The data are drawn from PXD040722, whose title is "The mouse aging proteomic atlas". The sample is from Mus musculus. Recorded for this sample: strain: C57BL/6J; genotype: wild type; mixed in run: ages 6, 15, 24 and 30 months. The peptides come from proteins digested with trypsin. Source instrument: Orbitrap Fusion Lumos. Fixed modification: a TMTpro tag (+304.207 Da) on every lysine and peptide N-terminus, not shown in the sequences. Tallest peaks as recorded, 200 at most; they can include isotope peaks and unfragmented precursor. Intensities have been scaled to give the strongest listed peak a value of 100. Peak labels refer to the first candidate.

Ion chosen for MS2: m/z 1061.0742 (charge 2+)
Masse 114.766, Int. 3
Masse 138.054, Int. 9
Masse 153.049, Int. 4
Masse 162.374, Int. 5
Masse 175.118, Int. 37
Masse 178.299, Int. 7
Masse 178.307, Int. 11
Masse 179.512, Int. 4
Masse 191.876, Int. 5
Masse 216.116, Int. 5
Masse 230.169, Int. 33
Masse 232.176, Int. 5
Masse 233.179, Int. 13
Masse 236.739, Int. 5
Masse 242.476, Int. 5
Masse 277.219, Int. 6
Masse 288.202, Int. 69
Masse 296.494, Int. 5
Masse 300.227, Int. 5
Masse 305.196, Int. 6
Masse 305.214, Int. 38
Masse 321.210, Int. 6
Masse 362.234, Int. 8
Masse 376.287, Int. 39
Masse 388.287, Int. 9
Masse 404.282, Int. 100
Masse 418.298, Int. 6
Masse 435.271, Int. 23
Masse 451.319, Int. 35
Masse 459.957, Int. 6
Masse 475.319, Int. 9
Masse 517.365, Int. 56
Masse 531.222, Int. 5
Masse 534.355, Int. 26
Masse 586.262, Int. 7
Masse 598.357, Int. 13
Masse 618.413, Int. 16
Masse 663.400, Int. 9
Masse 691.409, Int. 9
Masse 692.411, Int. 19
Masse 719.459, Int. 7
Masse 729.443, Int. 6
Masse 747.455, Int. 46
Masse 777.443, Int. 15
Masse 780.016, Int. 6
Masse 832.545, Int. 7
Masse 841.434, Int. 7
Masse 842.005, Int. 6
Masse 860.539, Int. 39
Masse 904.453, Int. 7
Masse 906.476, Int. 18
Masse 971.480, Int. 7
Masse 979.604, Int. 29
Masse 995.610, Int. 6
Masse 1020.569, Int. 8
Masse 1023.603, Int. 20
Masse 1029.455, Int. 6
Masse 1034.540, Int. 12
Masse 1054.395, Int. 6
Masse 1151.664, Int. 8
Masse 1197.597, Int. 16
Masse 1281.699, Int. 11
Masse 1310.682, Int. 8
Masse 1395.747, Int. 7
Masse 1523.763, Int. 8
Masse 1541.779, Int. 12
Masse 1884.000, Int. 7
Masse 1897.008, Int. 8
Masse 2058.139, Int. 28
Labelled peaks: intact tag = 305.214 | a1 = 376.287 | b1 = 404.282 | y1 = 451.319 | b2 = 517.365 | y2-CH4SO = 534.355 | y2 = 598.357 | b3 = 618.413 | y3-CH4SO = 663.400 | a4 = 719.459 | b4-H2O = 729.443 | b4 = 747.455 | y4-CH4SO = 777.443 | a5 = 832.545 | y4 = 841.434 | b5 = 860.539 | a6 = 995.610 | b6 = 1023.603 | y6-CH4SO = 1034.540 | b7 = 1151.664 | y7-CH4SO = 1197.597 | y8-CH4SO = 1310.682
Shortlist:
#1 VITELYQENEM(+15.99)K [99%]
Calculated monoisotopic mass: 2120.1321 Da; Precursor mass error: +0.8 ppm; Matched intensity: 50%; Backbone bonds with an ion: 10 of 11; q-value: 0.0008; Protein: Melanoma inhibitory activity protein 2 (Mia2, Q91ZV0); Position in protein: 979-990; Residues the ladder does not order: N9-E10